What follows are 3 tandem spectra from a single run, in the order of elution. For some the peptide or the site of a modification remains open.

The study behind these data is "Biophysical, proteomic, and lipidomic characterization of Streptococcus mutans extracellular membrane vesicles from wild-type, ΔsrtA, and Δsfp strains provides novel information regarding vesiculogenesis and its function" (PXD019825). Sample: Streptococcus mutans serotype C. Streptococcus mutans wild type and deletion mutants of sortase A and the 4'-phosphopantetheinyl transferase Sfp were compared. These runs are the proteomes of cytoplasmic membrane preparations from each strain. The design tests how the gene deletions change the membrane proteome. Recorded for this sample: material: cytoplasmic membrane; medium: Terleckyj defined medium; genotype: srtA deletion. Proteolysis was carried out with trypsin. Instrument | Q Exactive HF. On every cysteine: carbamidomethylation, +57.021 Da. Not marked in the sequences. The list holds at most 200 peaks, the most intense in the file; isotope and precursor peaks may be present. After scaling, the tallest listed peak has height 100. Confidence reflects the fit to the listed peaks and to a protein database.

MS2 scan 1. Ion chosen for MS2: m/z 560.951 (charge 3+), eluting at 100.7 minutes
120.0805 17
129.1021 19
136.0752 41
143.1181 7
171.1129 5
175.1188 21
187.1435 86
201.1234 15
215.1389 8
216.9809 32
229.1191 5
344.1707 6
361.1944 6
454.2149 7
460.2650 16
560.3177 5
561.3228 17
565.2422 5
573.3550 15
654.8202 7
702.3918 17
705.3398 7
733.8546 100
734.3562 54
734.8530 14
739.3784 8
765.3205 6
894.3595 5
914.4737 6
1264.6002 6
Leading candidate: TLGTALGMPDEIVWR and a sodium ion in place of a proton (+21.982 Da), position not fixed by the fragments [90%]
Peak assignments:
int LG-CO: 143.12
int LG: 171.11
y1: 175.12
a2: 187.14
b2: 215.14
y2-NH3: 344.17
y2: 361.19
y3: 460.27
y4: 573.36
y11²⁺: 654.82
y5: 702.39
y12²⁺: 705.34
y13²⁺: 733.85
y13²⁺ isotope: 734.36
y13²⁺ 2nd isotope: 734.85

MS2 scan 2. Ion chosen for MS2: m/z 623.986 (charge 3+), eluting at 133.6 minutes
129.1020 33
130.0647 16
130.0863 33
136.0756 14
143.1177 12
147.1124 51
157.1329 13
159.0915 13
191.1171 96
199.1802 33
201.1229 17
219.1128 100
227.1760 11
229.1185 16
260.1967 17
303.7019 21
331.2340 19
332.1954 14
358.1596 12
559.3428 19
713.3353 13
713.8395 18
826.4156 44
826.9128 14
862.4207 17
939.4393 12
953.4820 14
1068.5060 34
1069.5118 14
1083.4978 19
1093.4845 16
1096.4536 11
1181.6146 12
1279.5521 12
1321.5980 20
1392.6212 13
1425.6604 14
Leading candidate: FALLDEIDSGLDIDALK and a sodium ion in place of a proton (+21.982 Da), position not fixed by the fragments [90%]
Peak assignments:
y1-H2O: 129.10
y1-NH3: 130.09
y1: 147.11
a2: 191.12
int LL-CO: 199.18
int LD-CO: 201.12
b2: 219.11
int LL: 227.18
int LD: 229.12
y2: 260.20
y3: 331.23
b3: 332.20
int LDE: 358.16
y5: 559.34
y13²⁺: 713.34
y13²⁺ isotope: 713.84
y15²⁺: 826.42
y15²⁺ isotope: 826.91
b8: 939.44
y10: 1068.51
y10 isotope: 1069.51
b10: 1083.50
y11: 1181.61
y13: 1425.66

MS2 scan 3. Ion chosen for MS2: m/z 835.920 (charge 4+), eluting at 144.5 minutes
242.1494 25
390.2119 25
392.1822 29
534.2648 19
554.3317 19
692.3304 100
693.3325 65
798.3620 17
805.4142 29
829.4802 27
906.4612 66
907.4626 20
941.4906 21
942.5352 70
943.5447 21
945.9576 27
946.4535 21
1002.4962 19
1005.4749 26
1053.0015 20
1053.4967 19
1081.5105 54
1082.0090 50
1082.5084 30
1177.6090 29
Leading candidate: VLVNQPDSVGGIGDVYTDALQASLTLGTGSWGK + a sodium ion in place of a proton (+21.982 Da) (site open) [40%]; alternatively something else [60%]
Peak assignments:
int LQ: 242.15
y3: 390.21
y5: 534.26
b5: 554.33
y7: 692.33
y7 isotope: 693.33
y8: 805.41
y9: 906.46
y9 isotope: 907.46
y18²⁺: 945.96
y18²⁺ isotope: 946.45
y20²⁺: 1053.00
y20²⁺ isotope: 1053.50
y21²⁺: 1081.51
y21²⁺ isotope: 1082.01
y21²⁺ 2nd isotope: 1082.51
y12: 1177.61